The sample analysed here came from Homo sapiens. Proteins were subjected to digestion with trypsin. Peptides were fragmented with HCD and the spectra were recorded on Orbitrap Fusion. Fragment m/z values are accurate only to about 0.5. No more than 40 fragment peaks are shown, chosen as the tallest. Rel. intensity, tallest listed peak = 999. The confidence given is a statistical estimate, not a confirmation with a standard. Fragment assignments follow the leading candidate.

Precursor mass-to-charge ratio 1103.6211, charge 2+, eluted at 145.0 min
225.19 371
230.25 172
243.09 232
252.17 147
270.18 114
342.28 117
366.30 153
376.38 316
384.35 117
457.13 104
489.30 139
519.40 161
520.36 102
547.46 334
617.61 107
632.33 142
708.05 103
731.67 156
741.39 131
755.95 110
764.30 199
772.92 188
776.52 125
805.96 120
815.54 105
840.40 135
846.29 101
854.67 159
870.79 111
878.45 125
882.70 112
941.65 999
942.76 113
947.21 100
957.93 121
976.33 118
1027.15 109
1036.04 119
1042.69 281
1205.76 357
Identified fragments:
ion	m/z
y1	376.38
y2	489.30
y3	617.61
y4	731.67
y6	941.65
y7	1042.69
y8	1205.76
y10(2+)	741.39
b2	243.09
b3	342.28
b2-18	225.19
y6 M+1	942.76
Suggested sequence: (ac)-SLVPATNYIYTPLNQLK(tmt)
Assignment confidence: 0.99
Alternatives: none found
Modified residues: acetylation on the N-terminus and a TMT 6/10/11-plex tag on K17
Molecular formula: C100[13C]4H165N22[15N]O29
Calculated monoisotopic mass: 2205.2248 Da
Mass error: +1.3 ppm
Bonds covered: 10 of 16
Organism: Homo sapiens
Measured neutral mass: 2205.228 Da
Order not shown by the fragments: S1-L2, P4-N7, Y8-I9, P12-L13